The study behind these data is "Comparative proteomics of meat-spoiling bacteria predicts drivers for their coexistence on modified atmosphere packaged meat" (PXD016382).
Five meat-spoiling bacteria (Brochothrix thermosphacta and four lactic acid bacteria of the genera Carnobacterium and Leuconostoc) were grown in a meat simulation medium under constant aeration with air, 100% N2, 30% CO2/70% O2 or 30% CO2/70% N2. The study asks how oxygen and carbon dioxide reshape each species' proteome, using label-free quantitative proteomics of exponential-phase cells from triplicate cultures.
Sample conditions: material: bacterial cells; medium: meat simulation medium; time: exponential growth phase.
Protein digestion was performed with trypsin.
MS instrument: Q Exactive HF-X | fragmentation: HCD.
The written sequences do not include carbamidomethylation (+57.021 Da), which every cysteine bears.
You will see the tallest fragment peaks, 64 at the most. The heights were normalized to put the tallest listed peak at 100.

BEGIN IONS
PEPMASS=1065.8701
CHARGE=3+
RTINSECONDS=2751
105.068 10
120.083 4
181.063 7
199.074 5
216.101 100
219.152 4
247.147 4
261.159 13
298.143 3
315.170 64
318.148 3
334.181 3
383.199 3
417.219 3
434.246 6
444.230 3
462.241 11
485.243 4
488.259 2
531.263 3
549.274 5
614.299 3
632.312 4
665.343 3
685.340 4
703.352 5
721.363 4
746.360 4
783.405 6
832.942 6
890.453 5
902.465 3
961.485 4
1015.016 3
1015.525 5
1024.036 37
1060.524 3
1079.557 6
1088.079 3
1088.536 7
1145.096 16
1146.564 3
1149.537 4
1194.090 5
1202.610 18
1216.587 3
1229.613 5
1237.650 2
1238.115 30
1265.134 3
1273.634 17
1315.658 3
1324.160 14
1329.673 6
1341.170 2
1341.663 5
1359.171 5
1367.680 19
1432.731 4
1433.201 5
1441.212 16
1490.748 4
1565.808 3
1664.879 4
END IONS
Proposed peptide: SQVFSTAADNQPAVDVHVLQGERPMAADNK
Conf.: 0.99
Modifications: none
Calculated monoisotopic mass: 3194.5415 Da
Explained intensity: 89%
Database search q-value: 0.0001
Neutral mass: 3194.588 Da
Order taken from the database: S1-Q2, P12-V14, H17-V18, G21-E22, P24-D28, N29-K30
Peaks accounted for:
* 120.083 = imm F
* 199.074 = b2-NH3
* 216.101 = b2
* 219.152 = VF-CO internal
* 247.147 = VF internal
* 261.159 = y2
* 298.143 = b3-NH3
* 315.170 = b3
* 334.181 = VFS internal
* 383.199 = PAVD internal
* 434.246 = a4
* 444.230 = b4-H2O
* 462.241 = b4
* 531.263 = b5-H2O
* 549.274 = b5
* 632.312 = b6-H2O
* 665.343 = y12++
* 703.352 = b7-H2O
* 721.363 = b7
* 746.360 = y7
* 783.405 = y14++
* 832.942 = y15++
* 890.453 = y16++
* 902.465 = y8
* 1015.016 = y19-H2O++
* 1015.525 = y19-NH3++
* 1024.036 = y19++
* 1079.557 = y20-NH3++
* 1088.079 = y20++
* 1088.536 = y10
* 1145.096 = y21++
* 1149.537 = b11
* 1194.090 = y22-NH3++
* 1202.610 = y22++
* 1216.587 = y11
* 1229.613 = y23-NH3++
* 1238.115 = y23++
* 1265.134 = b24-H2O++
* 1273.634 = y24++
* 1315.658 = y25-NH3++
* 1324.160 = y25++
* 1329.673 = y12
* 1359.171 = y26-NH3++
* 1367.680 = y26++
* 1441.212 = y27++
* 1490.748 = y28++
* 1565.808 = y14
* 1664.879 = y15